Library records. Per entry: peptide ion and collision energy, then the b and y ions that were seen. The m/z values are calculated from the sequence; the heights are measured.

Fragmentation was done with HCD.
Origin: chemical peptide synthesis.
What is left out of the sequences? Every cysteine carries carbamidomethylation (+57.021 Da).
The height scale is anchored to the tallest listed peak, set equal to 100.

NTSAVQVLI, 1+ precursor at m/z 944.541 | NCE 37
	132.10 = 2 y_1
	216.10 = 100 b_2
	245.19 = 5 y_2
	303.13 = 13 b_3
	374.17 = 37 b_4
	473.24 = 24 b_5
	601.29 = 5 b_6
	700.36 = 2 b_7

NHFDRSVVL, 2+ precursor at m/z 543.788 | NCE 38
	132.10 = 13 y_1
	231.17 = 11 y_2
	252.11 = 54 b_2
	335.66 = 7 b_5^2+
	379.17 = 21 b_6^2+
	399.18 = 6 b_3
	428.71 = 14 b_7^2+
	478.24 = 4 b_8^2+
	486.77 = 13 y_8^2+
	514.20 = 1 b_4
	573.37 = 17 y_5
	670.31 = 2 b_5
	688.40 = 30 y_6
	757.34 = 10 b_6
	835.47 = 100 y_7
	856.41 = 18 b_7
	955.47 = 4 b_8
	972.53 = 4 y_8

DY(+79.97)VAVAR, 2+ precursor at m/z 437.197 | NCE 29
	175.12 = 18 y_1
	246.16 = 30 y_2
	345.22 = 30 y_3
	359.06 = 76 b_2
	416.26 = 100 y_4
	458.13 = 17 b_3
	515.33 = 87 y_5
	529.17 = 6 b_4
	758.36 = 6 y_6

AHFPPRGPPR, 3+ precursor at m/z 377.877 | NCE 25
	175.12 = 2 y_1
	209.10 = 26 b_2
	272.17 = 2 y_2
	340.20 = 2 y_6^2+
	356.17 = 6 b_3
	369.22 = 1 y_3
	388.73 = 39 y_7^2+
	426.25 = 2 y_4
	462.26 = 100 y_8^2+
	530.79 = 4 y_9^2+

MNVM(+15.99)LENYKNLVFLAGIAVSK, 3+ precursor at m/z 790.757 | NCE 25
	147.11 = 3 y_1
	234.14 = 9 y_2
	246.09 = 18 b_2
	333.21 = 3 y_3
	345.16 = 9 b_3
	404.25 = 5 y_4
	453.28 = 8 y_9^2+
	492.19 = 7 b_4
	570.26 = 5 b_9^2+
	574.36 = 42 y_6
	605.28 = 6 b_5
	627.29 = 18 b_10^2+
	645.39 = 46 y_7
	680.42 = 2 y_13^2+
	683.83 = 54 b_11^2+
	733.36 = 24 b_12^2+
	734.32 = 7 b_6
	758.48 = 29 y_8
	806.90 = 18 b_13^2+
	818.97 = 7 y_15^2+
	863.44 = 11 b_14^2+
	883.50 = 10 y_16^2+
	898.96 = 12 b_15^2+
	905.55 = 100 y_9
	927.47 = 9 b_16^2+
	940.04 = 15 y_17^2+
	1004.61 = 30 y_10
	1011.43 = 10 b_8
	1013.56 = 23 y_18^2+
	1019.53 = 5 b_18^2+
	1063.09 = 23 y_19^2+
	1120.11 = 6 y_20^2+
	1139.52 = 2 b_9
	1231.74 = 2 y_12
	1253.57 = 5 b_10
	1366.65 = 8 b_11
	1465.72 = 5 b_12
	1612.79 = 2 b_13

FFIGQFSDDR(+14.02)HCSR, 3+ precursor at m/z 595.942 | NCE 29
	175.12 = 1 y_1
	295.14 = 25 b_2
	365.18 = 6 y_5^2+
	408.23 = 1 b_3
	422.70 = 12 y_6^2+
	523.73 = 4 y_8^2+
	559.24 = 2 y_4
	597.26 = 11 y_9^2+
	661.29 = 9 y_10^2+
	689.80 = 95 y_11^2+
	729.36 = 2 y_5
	746.34 = 100 y_12^2+
	819.88 = 14 y_13^2+

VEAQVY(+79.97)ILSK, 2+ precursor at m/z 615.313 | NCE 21
	147.11 = 6 y_1
	229.12 = 92 b_2
	234.14 = 16 y_2
	300.16 = 29 b_3
	347.23 = 6 y_3
	428.21 = 26 b_4
	460.31 = 6 y_4
	465.74 = 9 y_7^2+
	501.26 = 83 y_8^2+
	527.28 = 19 b_5
	565.78 = 21 y_9^2+
	703.34 = 58 y_5
	770.31 = 4 b_6
	802.41 = 55 y_6
	883.40 = 5 b_7
	930.47 = 24 y_7
	996.48 = 8 b_8
	1001.51 = 100 y_8
	1083.51 = 3 b_9
	1130.55 = 5 y_9

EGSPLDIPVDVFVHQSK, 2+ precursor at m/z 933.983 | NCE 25
	234.14 = 3 y_2
	274.10 = 1 b_3
	362.20 = 4 y_3
	484.24 = 5 b_5
	499.26 = 12 y_4
	578.31 = 2 y_10^2+
	598.33 = 4 y_5
	599.27 = 17 b_6
	634.85 = 3 y_11^2+
	692.37 = 1 y_12^2+
	712.35 = 29 b_7
	745.40 = 7 y_6
	797.44 = 27 y_14^2+
	840.95 = 4 y_15^2+
	844.47 = 6 y_7
	869.46 = 2 y_16^2+
	908.47 = 1 b_9
	959.49 = 5 y_8
	1058.56 = 2 y_9
	1122.57 = 1 b_11
	1155.62 = 100 y_10
	1268.70 = 12 y_11
	1368.70 = 1 b_13
	1383.73 = 7 y_12
	1505.76 = 1 b_14

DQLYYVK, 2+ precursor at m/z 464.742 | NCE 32
	147.11 = 81 y_1
	244.09 = 100 b_2
	246.18 = 87 y_2
	357.18 = 19 b_3
	409.24 = 65 y_3
	572.31 = 88 y_4
	685.39 = 75 y_5

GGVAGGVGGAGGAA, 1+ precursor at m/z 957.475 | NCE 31
	214.12 = 8 b_3
	218.11 = 6 y_3
	275.14 = 17 y_4
	285.16 = 28 b_4
	342.18 = 28 b_5
	346.17 = 14 y_5
	399.20 = 72 b_6
	403.19 = 15 y_6
	460.22 = 100 y_7
	498.27 = 54 b_7
	555.29 = 20 b_8
	559.28 = 27 y_8
	612.31 = 23 b_9
	616.30 = 31 y_9
	673.33 = 59 y_10
	683.35 = 47 b_10
	740.37 = 16 b_11
	797.39 = 16 b_12
	868.43 = 23 b_13

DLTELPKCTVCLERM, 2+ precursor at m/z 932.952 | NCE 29
	229.12 = 13 b_2
	306.16 = 6 y_2
	330.17 = 16 b_3
	435.20 = 3 y_3
	459.21 = 38 b_4
	548.29 = 4 y_4
	572.29 = 12 b_5
	598.78 = 6 y_9^2+
	647.31 = 64 y_10^2+
	703.85 = 29 y_11^2+
	708.32 = 8 y_5
	768.37 = 7 y_12^2+
	807.39 = 4 y_6
	818.90 = 23 y_13^2+
	858.43 = 6 b_14^2+
	875.44 = 16 y_14^2+
	908.43 = 10 y_7
	957.47 = 2 b_8
	1068.46 = 20 y_8
	1196.56 = 8 y_9
	1293.61 = 100 y_10
	1406.70 = 6 y_11

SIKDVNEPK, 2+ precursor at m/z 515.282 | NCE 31
	147.11 = 18 y_1
	201.12 = 14 b_2
	244.17 = 82 y_2
	373.21 = 5 y_3
	415.22 = 80 y_7^2+
	444.25 = 11 b_4
	471.77 = 11 y_8^2+
	487.25 = 14 y_4
	543.31 = 7 b_5
	586.32 = 32 y_5
	657.36 = 5 b_6
	701.35 = 91 y_6
	786.40 = 20 b_7
	829.44 = 100 y_7